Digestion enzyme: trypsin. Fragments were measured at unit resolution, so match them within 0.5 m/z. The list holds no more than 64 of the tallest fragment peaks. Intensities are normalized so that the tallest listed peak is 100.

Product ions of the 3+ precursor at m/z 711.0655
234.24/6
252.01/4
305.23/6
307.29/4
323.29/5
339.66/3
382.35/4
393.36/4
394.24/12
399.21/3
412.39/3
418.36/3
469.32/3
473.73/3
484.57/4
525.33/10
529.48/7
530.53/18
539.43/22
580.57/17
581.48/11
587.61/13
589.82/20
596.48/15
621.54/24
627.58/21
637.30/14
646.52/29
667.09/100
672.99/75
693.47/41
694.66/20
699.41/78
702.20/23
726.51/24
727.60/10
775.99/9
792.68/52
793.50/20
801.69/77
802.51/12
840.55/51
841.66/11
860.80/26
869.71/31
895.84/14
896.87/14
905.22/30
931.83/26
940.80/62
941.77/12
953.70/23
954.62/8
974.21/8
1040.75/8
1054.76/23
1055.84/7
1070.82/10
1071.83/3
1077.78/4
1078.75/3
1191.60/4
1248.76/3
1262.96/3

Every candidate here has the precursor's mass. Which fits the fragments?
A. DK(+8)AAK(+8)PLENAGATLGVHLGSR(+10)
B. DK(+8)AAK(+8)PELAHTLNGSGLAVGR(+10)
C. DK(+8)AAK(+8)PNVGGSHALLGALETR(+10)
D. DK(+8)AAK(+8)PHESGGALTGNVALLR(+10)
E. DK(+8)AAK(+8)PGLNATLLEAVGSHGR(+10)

The answer is B.

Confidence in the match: very high, 99%
Peak annotations:
  234.24 b2-H2O
  412.39 y4
  530.53 b5
  539.43 b10²⁺
  587.61 y12-H2O²⁺
  589.82 b11²⁺
  596.48 y12²⁺
  627.58 b6
  646.52 b12²⁺
  672.99 y20³⁺
  726.51 y8
  727.60 y8 isotope
  792.68 y16-H2O²⁺
  801.69 y16²⁺
  840.55 y9
  841.66 y9 isotope
  860.80 b17²⁺ or y17-H2O²⁺
  869.71 b8 or y17²⁺
  905.22 y18²⁺
  931.83 y19-H2O²⁺
  940.80 y19²⁺ or b9
  953.70 y10
  954.62 y10 isotope
  974.21 b20²⁺
  1054.76 y11
  1055.84 y11 isotope
  1077.78 b10
  1078.75 b10 isotope
  1262.96 y13